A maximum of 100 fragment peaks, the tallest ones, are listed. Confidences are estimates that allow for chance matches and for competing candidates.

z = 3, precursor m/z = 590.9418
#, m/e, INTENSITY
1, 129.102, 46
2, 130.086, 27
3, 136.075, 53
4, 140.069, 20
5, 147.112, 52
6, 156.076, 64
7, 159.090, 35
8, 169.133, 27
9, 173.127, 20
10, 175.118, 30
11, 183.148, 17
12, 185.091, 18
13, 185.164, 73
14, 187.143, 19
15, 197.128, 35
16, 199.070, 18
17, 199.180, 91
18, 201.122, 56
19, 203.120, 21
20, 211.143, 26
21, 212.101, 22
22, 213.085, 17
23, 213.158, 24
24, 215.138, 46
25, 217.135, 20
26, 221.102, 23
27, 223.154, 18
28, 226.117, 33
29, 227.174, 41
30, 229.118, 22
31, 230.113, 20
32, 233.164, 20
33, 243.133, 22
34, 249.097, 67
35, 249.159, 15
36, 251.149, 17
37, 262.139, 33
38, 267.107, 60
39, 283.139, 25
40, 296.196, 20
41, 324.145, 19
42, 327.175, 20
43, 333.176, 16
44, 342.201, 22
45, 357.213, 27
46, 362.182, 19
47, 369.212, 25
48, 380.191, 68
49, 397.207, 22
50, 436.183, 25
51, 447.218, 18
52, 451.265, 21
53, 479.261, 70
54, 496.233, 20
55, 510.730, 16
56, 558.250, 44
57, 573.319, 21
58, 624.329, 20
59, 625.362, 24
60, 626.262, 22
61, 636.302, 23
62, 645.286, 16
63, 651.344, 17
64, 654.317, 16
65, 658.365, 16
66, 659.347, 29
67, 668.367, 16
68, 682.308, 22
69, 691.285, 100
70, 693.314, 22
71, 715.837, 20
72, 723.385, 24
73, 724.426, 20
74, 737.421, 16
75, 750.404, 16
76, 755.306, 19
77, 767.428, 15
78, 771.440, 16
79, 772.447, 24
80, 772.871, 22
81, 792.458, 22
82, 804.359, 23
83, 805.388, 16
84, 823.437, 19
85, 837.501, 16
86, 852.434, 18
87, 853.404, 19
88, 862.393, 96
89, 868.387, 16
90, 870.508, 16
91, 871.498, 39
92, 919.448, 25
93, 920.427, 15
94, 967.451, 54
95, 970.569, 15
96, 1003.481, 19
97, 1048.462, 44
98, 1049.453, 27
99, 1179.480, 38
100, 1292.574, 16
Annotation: 147.112 [y1], 262.139 [y2], 333.176 [y3], 447.218 [y4], 691.285 [y6], 1179.480 [y10], 1292.574 [y11], 213.158 [b2], 342.201 [b3], 479.261 [b4], 723.385 [b6], 852.434 [b7], 967.451 [b8], 129.102 [y1-18], 130.086 [y1-17], 558.250 [y5-18], 185.164 [a2], 451.265 [a4], 362.182 [internal-IEH-18], 380.191 [internal-IEH]
Proposed peptide: VIEHIMEDLDT(fo)NADK, probability 90%
PTMs: formylation on T11; Theoretical neutral mass: 1769.8142 Da; Precursor neutral mass: 1769.804 Da; Order not fixed by the main ion series: V1-I2, D10-T11

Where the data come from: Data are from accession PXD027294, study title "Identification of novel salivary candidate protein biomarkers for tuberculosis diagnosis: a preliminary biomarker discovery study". Sample origin: Homo sapiens. The proteins underwent trypsin digestion. Note that the data were acquired on Q Exactive with HCD fragmentation.